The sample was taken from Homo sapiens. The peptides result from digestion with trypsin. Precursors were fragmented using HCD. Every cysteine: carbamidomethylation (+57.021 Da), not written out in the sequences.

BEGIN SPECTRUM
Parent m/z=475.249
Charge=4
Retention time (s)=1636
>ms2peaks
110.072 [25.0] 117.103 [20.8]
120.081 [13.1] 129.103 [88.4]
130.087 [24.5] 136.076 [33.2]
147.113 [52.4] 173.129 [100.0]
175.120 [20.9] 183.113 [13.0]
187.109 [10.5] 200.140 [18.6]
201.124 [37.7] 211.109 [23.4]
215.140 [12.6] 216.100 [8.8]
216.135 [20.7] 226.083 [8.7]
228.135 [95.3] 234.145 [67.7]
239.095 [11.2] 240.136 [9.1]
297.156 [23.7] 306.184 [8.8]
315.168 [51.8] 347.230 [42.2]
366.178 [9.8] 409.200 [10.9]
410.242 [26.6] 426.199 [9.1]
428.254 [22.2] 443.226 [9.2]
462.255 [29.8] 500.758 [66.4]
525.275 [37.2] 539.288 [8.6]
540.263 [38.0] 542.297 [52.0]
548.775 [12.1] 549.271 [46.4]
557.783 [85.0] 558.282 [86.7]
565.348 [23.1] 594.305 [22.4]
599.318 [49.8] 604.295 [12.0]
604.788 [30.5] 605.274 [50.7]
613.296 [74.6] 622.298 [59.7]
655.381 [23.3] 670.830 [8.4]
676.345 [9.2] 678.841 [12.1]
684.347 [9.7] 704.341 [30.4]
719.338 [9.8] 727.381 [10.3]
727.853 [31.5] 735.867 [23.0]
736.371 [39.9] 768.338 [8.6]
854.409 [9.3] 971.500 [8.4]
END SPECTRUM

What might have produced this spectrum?
VQSLNIENGSEKHDLSK
Certainty: 99%

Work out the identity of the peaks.
147.11 → y1
234.15 → y2
347.23 → y3
462.26 → y4
599.32 → y5
500.76 → y9²⁺
557.78 → y10²⁺
622.30 → y11²⁺
678.84 → y12²⁺
735.87 → y13²⁺
228.14 → b2
315.17 → b3
428.25 → b4
542.30 → b5
655.38 → b6
129.10 → y1-H2O
130.09 → y1-NH3
216.14 → y2-H2O
548.78 → y10-H2O²⁺
549.27 → y10-NH3²⁺
613.30 → y11-H2O²⁺
211.11 → b2-NH3
297.16 → b3-H2O
410.24 → b4-H2O
525.28 → b5-NH3
200.14 → a2
173.13 → internal-SL-CO
183.11 → internal-SL-H2O
201.12 → internal-SL
216.10 → internal-QS
366.18 → internal-HDL
443.23 → internal-QSLN
110.07 → Imm-H
558.28 → y10²⁺ 13C
736.37 → y13²⁺ 13C

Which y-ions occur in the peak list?
y1, y2, y3, y4, y5, y9, y10, y11, y12 and y13.

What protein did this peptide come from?
Thyroid receptor-interacting protein 11 (TRIP11, Q15643), residues 999 to 1015.